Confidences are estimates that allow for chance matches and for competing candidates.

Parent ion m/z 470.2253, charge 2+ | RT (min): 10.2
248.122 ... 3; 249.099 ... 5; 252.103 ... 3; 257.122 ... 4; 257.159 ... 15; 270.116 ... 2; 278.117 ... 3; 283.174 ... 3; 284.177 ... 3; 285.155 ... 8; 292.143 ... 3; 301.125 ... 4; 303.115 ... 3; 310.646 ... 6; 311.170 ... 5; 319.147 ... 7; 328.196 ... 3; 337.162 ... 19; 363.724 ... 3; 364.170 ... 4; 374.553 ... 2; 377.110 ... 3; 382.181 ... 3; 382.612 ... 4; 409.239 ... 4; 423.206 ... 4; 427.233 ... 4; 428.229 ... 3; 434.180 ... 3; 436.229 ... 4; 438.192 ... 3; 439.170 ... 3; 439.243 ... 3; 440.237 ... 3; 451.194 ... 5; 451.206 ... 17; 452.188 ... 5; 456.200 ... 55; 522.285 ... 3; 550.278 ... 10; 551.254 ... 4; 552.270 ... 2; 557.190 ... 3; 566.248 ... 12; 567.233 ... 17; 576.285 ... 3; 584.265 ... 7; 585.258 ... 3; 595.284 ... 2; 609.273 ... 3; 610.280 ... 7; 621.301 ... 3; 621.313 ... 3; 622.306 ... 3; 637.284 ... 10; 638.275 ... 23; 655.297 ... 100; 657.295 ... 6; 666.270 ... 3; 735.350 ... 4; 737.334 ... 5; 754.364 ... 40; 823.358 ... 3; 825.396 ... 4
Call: GGAVAQHNW 99%
Formula: C41H58N14O12
Theoretical neutral mass: 938.4359 Da
Precursor mass error: +0.2 ppm
Explained intensity: 66%
Bonds covered: 7 of 8
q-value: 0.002
Precursor neutral mass: 938.436 Da
Stretches of unproven order: none
Annotation:
257.159	a4
285.155	b4
337.162	int(AQH)
436.229	int(VAQH)
438.192	y3-H2O
439.170	y3-NH3
451.206	int(AQHN)
456.200	y3
566.248	y4-H2O
567.233	y4-NH3
584.265	y4
621.313	b7
638.275	y5-NH3
655.297	y5
735.350	b8
737.334	y6-NH3
754.364	y6
825.396	y7

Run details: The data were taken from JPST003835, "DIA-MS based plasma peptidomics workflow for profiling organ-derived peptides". Sample: Mus musculus. The sample: material: plasma; extract: endogenous peptide extract. Proteolytic digestion was not part of the sample preparation. Acquisition was done on timsTOF HT.